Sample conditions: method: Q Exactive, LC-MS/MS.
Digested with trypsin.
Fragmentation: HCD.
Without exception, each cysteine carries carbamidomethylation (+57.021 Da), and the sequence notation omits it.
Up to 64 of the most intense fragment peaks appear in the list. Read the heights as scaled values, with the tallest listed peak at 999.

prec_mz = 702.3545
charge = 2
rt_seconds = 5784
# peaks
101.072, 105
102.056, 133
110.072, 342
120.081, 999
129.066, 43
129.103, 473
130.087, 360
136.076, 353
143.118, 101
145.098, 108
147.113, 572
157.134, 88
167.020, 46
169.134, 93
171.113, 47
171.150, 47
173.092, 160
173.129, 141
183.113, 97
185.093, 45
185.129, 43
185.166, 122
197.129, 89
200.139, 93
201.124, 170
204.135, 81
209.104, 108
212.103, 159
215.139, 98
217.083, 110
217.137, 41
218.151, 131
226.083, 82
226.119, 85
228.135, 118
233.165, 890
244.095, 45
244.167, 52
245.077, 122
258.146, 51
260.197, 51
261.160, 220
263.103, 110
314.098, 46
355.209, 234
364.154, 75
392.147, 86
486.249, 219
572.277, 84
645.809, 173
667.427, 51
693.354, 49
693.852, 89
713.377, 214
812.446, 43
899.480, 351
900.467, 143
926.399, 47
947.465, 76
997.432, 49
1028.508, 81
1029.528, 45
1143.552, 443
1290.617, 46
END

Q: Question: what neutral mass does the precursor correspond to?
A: 1402.694 Da. Working: subtract the proton mass 1.00728 from the m/z, then multiply by 2.

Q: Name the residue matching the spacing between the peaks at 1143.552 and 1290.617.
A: Delta = 147.065; match: phenylalanine (F) (residue mass 147.068).

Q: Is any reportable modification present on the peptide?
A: Yes. Modification(s): deamidation on N3.

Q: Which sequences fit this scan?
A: IFN[Deamidated]ESVNIMHAK 0.99

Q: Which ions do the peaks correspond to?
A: 147.113: y1 +K | 218.151: y2 +A | 355.209: y3 +H | 486.249: y4 +M | 713.377: y6 +NI | 812.446: y7 +V | 899.480: y8 +S | 1143.552: y10 +N[Deamidated]E | 572.277: y10^2 | 1290.617: y11 +F | 645.809: y11^2 | 261.160: b2 +IF | 129.103: y1-H2O | 130.087: y1-NH3 | 200.139: y2-H2O | 201.124: y2-NH3 | 233.165: a2 | 693.354: prec-H2O^2 | 209.104: int HA | 217.083: int ES | 228.135: int NI | 245.077: int N[Deamidated]E | 263.103: int FN[Deamidated] | 392.147: int FN[Deamidated]E | 102.056: imm(E) | 110.072: imm(H) | 120.081: imm(F)